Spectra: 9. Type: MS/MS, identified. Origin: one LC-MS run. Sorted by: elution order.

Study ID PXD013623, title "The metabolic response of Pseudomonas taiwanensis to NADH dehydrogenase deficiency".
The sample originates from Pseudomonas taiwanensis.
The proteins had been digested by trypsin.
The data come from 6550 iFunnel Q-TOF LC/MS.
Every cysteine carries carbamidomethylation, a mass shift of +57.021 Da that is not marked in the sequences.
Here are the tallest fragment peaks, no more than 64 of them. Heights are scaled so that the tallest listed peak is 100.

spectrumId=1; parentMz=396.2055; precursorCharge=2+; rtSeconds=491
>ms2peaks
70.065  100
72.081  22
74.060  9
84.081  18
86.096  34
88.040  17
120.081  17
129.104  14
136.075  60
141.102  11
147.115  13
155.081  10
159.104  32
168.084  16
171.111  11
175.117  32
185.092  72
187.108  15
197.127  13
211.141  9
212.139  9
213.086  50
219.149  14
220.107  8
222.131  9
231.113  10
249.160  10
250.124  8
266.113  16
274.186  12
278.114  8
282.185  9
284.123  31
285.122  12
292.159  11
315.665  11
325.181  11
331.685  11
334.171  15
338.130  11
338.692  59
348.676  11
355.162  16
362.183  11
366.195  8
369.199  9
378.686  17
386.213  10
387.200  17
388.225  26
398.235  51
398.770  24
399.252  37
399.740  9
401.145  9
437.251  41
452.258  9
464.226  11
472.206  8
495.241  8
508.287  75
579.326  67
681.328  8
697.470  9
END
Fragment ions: 175.12 y1 +R | 274.19 y2 +V | 437.25 y3 +Y | 508.29 y4 +A | 579.33 y5 +A | 338.69 y6 2+ +P | 213.09 b2 +DP | 284.12 b3 +A | 355.16 b4 +A | 266.11 b3-H2O | 88.04 a1 | 185.09 a2 | 387.20 parent-H2O 2+ | 70.07 imm. P | 72.08 imm. V | 136.08 imm. Y
Ranked matches:
1. DPAAYVR (99%)
Mods: none | Calculated monoisotopic mass: 790.3974 Da | Bonds covered: 6 of 6 | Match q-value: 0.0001 | Order not fixed by the main ion series: none

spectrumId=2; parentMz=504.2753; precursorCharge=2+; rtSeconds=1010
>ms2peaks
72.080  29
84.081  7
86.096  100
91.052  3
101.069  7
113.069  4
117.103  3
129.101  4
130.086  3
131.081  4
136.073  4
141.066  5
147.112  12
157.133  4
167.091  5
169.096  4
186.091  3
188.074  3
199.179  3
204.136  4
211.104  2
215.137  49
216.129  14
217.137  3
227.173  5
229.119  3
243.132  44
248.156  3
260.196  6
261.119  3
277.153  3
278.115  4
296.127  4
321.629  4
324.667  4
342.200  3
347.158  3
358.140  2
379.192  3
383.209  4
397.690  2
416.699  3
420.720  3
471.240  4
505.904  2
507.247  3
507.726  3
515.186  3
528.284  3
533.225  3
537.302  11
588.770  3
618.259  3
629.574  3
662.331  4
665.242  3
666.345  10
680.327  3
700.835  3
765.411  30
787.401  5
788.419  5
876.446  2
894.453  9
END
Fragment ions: 147.11 y1 +K | 260.20 y2 +I | 537.30 y5 +GGY | 666.35 y6 +E | 765.41 y7 +V | 383.21 y7 2+ | 894.45 y8 +E | 243.13 b2 +IE | 342.20 b3 +V | 471.24 b4 +E | 129.10 y1-H2O | 130.09 y1-NH3 | 324.67 y6-H2O 2+ | 876.45 y8-H2O | 215.14 a2 | 229.12 int(EV) | 277.15 int(YI) | 278.12 int(GGY) | 72.08 imm. V | 84.08 imm. K-NH3 | 86.10 imm. L/I | 136.07 imm. Y
Ranked matches:
1. IEVEGGYIK (90%)
Mods: none | Calculated monoisotopic mass: 1006.5335 Da | Bonds covered: 6 of 8 | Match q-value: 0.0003 | Order not fixed by the main ion series: G5-Y7

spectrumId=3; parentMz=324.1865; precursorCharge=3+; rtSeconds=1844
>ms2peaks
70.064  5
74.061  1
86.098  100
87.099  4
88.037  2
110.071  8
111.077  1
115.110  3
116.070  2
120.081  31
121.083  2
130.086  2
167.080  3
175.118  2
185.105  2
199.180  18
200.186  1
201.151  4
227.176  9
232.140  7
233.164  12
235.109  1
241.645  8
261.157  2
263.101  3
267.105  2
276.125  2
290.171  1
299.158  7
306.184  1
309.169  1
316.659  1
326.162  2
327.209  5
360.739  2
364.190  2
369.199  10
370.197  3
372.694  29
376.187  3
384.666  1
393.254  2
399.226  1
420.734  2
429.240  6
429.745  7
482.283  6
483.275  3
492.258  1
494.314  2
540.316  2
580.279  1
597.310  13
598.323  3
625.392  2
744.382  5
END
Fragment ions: 175.12 y1 +R | 232.14 y2 +G | 369.20 y3 +H | 185.11 y3 2+ | 482.28 y4 +L | 241.65 y4 2+ | 597.31 y5 +D | 299.16 y5 2+ | 744.38 y6 +F | 372.69 y6 2+ | 429.24 y7 2+ +L | 227.18 b2 +LL | 580.28 y5-NH3 | 199.18 a2 | 233.16 int(LF-CO) | 235.11 int(FD-CO) | 261.16 int(LF) | 263.10 int(FD) | 376.19 int(LFD) | 86.10 imm. L/I | 110.07 imm. H | 120.08 imm. F | 111.08 imm. H 13C | 121.08 imm. F 13C | 200.19 a2 13C
Ranked matches:
1. LLFDLHGR (99%)
Mods: none | Calculated monoisotopic mass: 969.5396 Da | Bonds covered: 7 of 7 | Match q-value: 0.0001 | Order not fixed by the main ion series: none

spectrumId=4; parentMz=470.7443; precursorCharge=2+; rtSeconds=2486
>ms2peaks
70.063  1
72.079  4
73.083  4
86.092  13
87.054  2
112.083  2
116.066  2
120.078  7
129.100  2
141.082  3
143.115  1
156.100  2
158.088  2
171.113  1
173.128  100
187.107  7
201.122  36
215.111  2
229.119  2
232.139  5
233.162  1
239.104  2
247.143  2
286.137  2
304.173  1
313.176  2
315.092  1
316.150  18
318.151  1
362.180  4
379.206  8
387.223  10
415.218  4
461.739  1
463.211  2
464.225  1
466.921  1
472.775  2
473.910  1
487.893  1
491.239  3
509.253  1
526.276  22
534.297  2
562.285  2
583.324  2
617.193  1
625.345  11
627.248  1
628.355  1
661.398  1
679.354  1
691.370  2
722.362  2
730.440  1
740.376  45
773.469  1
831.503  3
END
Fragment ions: 232.14 y2 +GR | 379.21 y3 +F | 526.28 y4 +F | 625.35 y5 +V | 313.18 y5 2+ | 740.38 y6 +D | 201.12 b2 +SL | 316.15 b3 +D | 415.22 b4 +V | 562.29 b5 +F | 215.11 y2-NH3 | 362.18 y3-NH3 | 509.25 y4-NH3 | 722.36 y6-H2O | 173.13 a2 | 387.22 a4 | 461.74 parent-H2O 2+ | 229.12 int(LD) | 247.14 int(VF) | 72.08 imm. V
Ranked matches:
1. SLDVFFGR (99%)
Mods: none | Calculated monoisotopic mass: 939.4814 Da | Bonds covered: 5 of 7 | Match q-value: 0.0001 | Order not fixed by the main ion series: S1-L2, G7-R8

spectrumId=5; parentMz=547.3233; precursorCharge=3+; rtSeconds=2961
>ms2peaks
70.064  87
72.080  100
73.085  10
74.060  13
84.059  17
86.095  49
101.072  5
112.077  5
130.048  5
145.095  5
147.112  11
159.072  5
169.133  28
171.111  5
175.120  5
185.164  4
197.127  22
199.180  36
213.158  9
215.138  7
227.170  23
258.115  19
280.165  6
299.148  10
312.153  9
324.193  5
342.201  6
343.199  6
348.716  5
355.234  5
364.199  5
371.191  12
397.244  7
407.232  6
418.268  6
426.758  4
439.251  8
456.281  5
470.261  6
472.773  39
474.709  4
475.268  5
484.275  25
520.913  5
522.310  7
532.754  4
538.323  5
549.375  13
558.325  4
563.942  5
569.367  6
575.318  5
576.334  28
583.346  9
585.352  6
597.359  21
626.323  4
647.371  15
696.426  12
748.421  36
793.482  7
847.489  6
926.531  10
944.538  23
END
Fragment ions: 147.11 y1 +K | 74.06 y1 2+ | 418.27 y4 +GTL | 576.33 y6 +GT | 647.37 y7 +A | 324.19 y7 2+ | 748.42 y8 +T | 847.49 y9 +V | 944.54 y10 +P | 472.77 y10 2+ | 522.31 y11 2+ +V | 355.23 b4 | 484.28 b5 +E | 597.36 b6 +I | 696.43 b7 +V | 793.48 b8 +P | 558.33 y6-H2O | 926.53 y10-H2O | 199.18 a2 | 456.28 a5 | 569.37 a6 | 169.13 int(VP-CO) | 171.11 int(LG) | 185.16 int(IV-CO) | 197.13 int(VP) | 213.16 int(IV) | 215.14 int(TL) | 342.20 int(EIV) | 371.19 int(LGAE) | 397.24 int(VPVT) | 70.06 imm. P | 72.08 imm. V | 86.10 imm. L/I
Ranked matches:
1. LLGAEIVPVTAGTGTLK (99%)
Mods: none | Calculated monoisotopic mass: 1638.9556 Da | Bonds covered: 10 of 16 | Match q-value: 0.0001 | Order not fixed by the main ion series: L1-A4, G12-T13, G14-L16

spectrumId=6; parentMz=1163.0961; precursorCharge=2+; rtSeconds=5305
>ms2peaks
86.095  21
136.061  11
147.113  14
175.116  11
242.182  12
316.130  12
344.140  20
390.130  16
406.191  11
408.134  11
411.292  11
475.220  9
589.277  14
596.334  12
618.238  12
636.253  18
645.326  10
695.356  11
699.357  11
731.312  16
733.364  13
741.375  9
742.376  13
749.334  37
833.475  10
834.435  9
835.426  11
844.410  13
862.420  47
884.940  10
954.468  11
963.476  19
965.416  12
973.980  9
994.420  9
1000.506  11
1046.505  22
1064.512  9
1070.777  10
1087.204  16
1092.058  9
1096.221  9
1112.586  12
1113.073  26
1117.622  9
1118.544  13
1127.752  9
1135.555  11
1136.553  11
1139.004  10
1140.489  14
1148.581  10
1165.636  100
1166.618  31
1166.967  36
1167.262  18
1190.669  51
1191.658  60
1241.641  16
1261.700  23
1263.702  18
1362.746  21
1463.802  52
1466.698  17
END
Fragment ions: 147.11 y1 +K | 1190.67 y10 | 1261.70 y11 +A | 1362.75 y12 +T | 1463.80 y13 +T | 408.13 b3 +EYD | 636.25 b5 +LD | 749.33 b6 +L | 862.42 b7 +I | 963.48 b8 +T | 1064.51 b9 +T | 1135.56 b10 +A | 390.13 b3-H2O | 618.24 b5-H2O | 844.41 b7-H2O | 1046.51 b9-H2O | 86.10 imm. L/I | 1136.55 b10 13C
Ranked matches:
1. EYDLDLITTAPSVIYELELK (90%)
Mods: none | Calculated monoisotopic mass: 2324.2039 Da | Bonds covered: 8 of 19 | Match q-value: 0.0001 | Order not fixed by the main ion series: E1-D3, L4-D5, P11-L19

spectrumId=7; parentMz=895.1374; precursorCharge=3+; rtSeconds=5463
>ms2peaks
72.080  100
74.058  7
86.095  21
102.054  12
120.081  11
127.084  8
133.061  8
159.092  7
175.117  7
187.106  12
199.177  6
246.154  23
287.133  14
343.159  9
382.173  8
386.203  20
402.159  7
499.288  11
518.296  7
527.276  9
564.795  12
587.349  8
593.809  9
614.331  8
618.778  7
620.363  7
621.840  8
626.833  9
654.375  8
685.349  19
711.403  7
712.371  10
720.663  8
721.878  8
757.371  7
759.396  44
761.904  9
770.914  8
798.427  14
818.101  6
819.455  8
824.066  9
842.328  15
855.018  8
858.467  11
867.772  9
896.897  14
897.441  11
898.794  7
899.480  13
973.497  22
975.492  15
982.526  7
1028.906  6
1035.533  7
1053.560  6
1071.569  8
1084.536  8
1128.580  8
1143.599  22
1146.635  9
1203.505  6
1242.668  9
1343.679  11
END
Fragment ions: 175.12 y1 +R | 246.15 y2 +A | 587.35 y5 +DLL | 759.40 y7 +GD | 858.47 y8 +V | 973.50 y9 +D | 1143.60 y11 +GI | 1242.67 y12 +V | 621.84 y12 2+ | 287.13 b4 | 386.20 b5 +V | 499.29 b6 +I | 685.35 b8 +DA | 798.43 b9 +L | 899.48 b10 +T | 1071.57 b12 +TA | 1128.58 b13 +G | 1084.54 y22-NH3 2+ | 982.53 b11-H2O | 1053.56 b12-H2O | 343.16 int(AGVD) | 72.08 imm. V | 74.06 imm. T | 86.10 imm. L/I
Ranked matches:
1. SGAAVIDALTTAGVDVVGIDVGDDLLAR (99%)
Mods: none | Calculated monoisotopic mass: 2682.4076 Da | Bonds covered: 16 of 27 | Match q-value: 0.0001 | Order not fixed by the main ion series: S1-A4, D7-A8, T11-A12, V14-V16, G18-I19, G22-D23, D24-L26

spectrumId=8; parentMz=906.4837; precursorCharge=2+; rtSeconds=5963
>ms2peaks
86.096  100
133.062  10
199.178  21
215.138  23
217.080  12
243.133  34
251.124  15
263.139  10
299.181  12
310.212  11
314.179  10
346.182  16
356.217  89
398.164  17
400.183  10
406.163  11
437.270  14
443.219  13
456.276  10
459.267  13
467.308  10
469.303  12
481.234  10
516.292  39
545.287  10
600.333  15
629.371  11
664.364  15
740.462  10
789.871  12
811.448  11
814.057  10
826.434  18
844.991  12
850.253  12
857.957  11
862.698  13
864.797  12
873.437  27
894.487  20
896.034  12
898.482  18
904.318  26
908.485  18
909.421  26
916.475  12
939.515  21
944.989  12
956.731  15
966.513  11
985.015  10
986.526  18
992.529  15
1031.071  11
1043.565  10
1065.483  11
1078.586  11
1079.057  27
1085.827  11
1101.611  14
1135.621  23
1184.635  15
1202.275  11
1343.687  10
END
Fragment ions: 346.18 y3 +GNR | 459.27 y4 +L | 516.29 y5 +G | 629.37 y6 +I | 873.44 y8 +ED | 986.53 y9 +L | 1343.69 y12 +EDL | 243.13 b2 +LE | 356.22 b3 +L | 469.30 b4 +I | 215.14 a2 | 86.10 imm. L/I
Ranked matches:
1. LELIEDLLEDIGLGNR (99%)
Mods: none | Calculated monoisotopic mass: 1810.9676 Da | Bonds covered: 9 of 15 | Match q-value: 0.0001 | Order not fixed by the main ion series: L1-E2, E5-L7, E9-D10, G14-R16

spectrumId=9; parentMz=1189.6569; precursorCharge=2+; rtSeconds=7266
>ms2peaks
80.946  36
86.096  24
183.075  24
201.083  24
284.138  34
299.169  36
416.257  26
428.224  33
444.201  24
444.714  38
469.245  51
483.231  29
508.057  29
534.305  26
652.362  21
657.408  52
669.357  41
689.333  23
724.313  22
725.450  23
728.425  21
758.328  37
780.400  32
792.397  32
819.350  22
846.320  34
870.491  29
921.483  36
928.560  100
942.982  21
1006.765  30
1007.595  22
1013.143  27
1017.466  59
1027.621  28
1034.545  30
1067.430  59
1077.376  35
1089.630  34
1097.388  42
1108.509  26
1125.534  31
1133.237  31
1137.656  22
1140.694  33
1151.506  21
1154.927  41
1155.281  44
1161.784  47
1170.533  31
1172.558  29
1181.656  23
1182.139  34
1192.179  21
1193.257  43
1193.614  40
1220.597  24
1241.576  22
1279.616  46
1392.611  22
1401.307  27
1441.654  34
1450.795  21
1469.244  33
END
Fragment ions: 416.26 y4 | 657.41 y7 +GIA | 928.56 y10 +TVA | 1027.62 y11 +V | 1140.69 y12 +L | 1089.63 y22 2+ | 1125.53 b11 | 1450.80 b14 +LLV | 183.08 b2-H2O | 1108.51 b11-NH3 | 1220.60 b12-H2O | 652.36 int(PLEQAL) | 86.10 imm. L/I
Ranked matches:
1. EAALDSPLEQALLVTVAGIAAGLR (90%)
Mods: none | Calculated monoisotopic mass: 2377.3217 Da | Bonds covered: 7 of 23 | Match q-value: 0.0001 | Order not fixed by the main ion series: E1-A2, A3-A11, T15-A17, G18-A20, A21-R24